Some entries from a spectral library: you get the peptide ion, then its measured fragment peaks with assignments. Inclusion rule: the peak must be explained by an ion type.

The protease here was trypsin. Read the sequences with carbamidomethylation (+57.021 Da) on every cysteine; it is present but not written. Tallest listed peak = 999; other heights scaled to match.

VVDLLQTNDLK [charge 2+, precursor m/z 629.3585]
86.096; 624 = imm L/I
101.069; 217 = imm Q
129.104; 509 = y1-18
130.084; 290 = y1-17
171.146; 733 = a2
199.140; 438 = b2
260.193; 378 = y2
314.170; 999 = b3
328.186; 182 = VDL internal
331.123; 541 = TND internal
351.173; 217 = y6-17^2+
489.266; 226 = y4
718.375; 289 = y6
831.456; 329 = y7
944.560; 217 = y8
1059.566; 443 = y9
Match probability: 99%

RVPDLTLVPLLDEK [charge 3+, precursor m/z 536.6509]
120.081; 81 = b2-17^2+
129.102; 76 = y1-18
130.086; 19 = y1-17
147.113; 78 = y1
183.149; 239 = PL-28 internal
197.129; 20 = VP internal
211.144; 220 = PL internal
229.119; 26 = DL internal
258.145; 140 = y2-18
276.155; 210 = y2
324.229; 35 = PLL internal
342.201; 18 = LLD internal
373.172; 18 = y3-18
391.182; 115 = y3
439.255; 232 = PLLD internal
468.257; 302 = b4
504.268; 223 = y4
568.298; 78 = PLLDE internal
581.344; 181 = b5
617.357; 108 = y5
664.378; 526 = b6-18
682.387; 397 = b6
714.403; 999 = y6
767.474; 254 = a7
777.462; 22 = b7-18
795.474; 490 = b7
813.472; 96 = y7
866.542; 71 = a8
894.546; 99 = b8
926.564; 21 = y8
Match probability: 99%